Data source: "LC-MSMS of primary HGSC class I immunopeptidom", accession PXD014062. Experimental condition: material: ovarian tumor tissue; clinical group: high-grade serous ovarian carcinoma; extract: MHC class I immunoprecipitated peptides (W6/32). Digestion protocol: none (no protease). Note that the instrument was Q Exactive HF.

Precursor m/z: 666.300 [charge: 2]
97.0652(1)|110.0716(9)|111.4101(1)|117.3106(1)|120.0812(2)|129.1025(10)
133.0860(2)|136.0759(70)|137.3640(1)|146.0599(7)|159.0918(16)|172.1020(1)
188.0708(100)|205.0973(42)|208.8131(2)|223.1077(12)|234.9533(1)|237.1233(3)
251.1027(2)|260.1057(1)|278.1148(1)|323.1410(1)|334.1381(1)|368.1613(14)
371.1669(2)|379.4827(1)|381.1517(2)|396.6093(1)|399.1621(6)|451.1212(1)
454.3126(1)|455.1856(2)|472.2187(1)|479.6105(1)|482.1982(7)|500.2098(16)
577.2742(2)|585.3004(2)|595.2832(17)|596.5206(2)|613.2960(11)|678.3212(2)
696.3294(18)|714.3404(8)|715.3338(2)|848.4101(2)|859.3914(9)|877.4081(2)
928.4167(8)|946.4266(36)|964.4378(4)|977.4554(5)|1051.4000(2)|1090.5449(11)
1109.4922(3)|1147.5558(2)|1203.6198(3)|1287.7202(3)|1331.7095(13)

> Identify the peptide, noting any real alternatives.
- SSSHTLTYSYW | 99%

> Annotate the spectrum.
205.0973 y1, 368.1613 y2, 399.1621 b4, 500.2098 b5, 613.2960 b6, 714.3404 b7, 877.4081 b8, 964.4378 b9, 381.1517 b4-H2O, 482.1982 b5-H2O, 595.2832 b6-H2O, 696.3294 b7-H2O, 859.3914 b8-H2O, 946.4266 b9-H2O, 1109.4922 b10-H2O, 371.1669 a4, 472.2187 a5, 585.3004 a6, 223.1077 int(YS-CO), 251.1027 int(YS), 110.0716 imm H, 136.0759 imm Y, 159.0918 imm W

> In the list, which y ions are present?
y1 and y2.

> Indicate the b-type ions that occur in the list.
b4, b5, b6, b7, b8 and b9.